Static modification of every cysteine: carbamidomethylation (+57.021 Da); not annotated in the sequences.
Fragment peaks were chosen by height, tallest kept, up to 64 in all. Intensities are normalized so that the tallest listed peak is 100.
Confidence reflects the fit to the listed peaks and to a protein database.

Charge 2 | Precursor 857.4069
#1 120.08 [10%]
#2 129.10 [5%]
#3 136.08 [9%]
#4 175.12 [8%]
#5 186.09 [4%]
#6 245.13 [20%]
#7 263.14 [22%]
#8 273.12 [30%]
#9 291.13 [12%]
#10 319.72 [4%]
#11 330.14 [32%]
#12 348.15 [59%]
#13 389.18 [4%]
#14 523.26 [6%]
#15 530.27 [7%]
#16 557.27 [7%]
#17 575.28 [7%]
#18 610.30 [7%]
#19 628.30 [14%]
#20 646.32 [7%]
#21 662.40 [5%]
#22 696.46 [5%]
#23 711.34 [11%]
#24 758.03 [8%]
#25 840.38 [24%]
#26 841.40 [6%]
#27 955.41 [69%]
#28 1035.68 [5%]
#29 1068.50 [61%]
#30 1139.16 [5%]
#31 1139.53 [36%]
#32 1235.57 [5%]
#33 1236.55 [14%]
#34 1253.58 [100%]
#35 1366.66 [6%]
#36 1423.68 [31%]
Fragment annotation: 120.08 is F immonium | 136.08 is Y immonium | 175.12 is y1 | 186.09 is int NA | 263.14 is a2 | 273.12 is b2-H2O | 291.13 is b2 | 330.14 is b3-H2O | 348.15 is b3 | 523.26 is y4 | 557.27 is b5-H2O | 575.28 is b5 | 610.30 is y5 | 628.30 is b6-H2O | 646.32 is b6 | 711.34 is y6 | 840.38 is y7 | 955.41 is y8 | 1068.50 is y9 | 1139.53 is y10 | 1235.57 is y11-H2O | 1236.55 is y11-NH3 | 1253.58 is y11 | 1366.66 is y12 | 1423.68 is y13
Candidates:
1) [+42.0106]-TFGINALDETSGYQR (prob. 80%)
2) something else (prob. 20%)

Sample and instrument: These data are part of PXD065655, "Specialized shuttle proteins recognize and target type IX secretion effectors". The sample comes from Flavobacterium johnsoniae. Conditions of this sample: strain: CJ1827 (streptomycin-resistant derivative of ATCC 17061); material: cell lysate; medium: Casitone Yeast Extract (CYE); extract: anti-GFP co-immunoprecipitation after DSSO cross-linking. The protease used was trypsin. Run on Q Exactive Plus. Note that fragments of known charge are reported as if singly charged.